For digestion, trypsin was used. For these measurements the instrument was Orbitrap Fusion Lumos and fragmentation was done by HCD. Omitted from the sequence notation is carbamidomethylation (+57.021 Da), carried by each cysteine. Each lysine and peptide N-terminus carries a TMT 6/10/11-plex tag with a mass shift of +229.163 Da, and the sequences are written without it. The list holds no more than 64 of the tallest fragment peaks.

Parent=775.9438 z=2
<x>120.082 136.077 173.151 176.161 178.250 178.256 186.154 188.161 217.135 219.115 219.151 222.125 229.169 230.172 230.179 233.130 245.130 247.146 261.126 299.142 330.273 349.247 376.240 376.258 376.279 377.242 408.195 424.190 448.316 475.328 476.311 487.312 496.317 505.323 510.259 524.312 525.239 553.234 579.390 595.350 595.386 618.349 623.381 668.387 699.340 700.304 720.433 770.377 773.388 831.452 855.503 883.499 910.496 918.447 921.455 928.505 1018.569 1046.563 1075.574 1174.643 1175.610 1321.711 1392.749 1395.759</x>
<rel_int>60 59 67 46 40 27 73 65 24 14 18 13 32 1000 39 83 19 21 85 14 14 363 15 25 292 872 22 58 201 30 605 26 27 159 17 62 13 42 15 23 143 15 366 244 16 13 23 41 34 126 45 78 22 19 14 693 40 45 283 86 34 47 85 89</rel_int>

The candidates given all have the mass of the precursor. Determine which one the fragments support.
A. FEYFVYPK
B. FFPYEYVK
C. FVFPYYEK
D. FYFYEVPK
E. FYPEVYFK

Which one? C, FVFPYYEK. In terms of matched b and y ions, the counts are 4 for A, 5 for B, 14 for C, 4 for D and 4 for E.

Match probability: 99%
Identified fragments:
ion	m/z
F immonium	120.082
Y immonium	136.077
int. FP-CO	217.135
int. VF-CO	219.151
whole tag	230.172
int. PY-CO	233.130
int. FP	245.130
int. VF	247.146
int. PY	261.126
a1+	349.247
y1+	376.279
b1+	377.242
int. FPY	408.195
int. PYY	424.190
a2+	448.316
b2+	476.311
y2-H2O+	487.312
y2+	505.323
int. PYYE	553.234
a3+	595.386
b3+	623.381
y3+	668.387
b4+	720.433
y4+	831.452
a5+	855.503
b5+	883.499
y5-H2O+	910.496
y5+	928.505
a6+	1018.569
b6+	1046.563
y6+	1075.574
y7+	1174.643
b7+	1175.610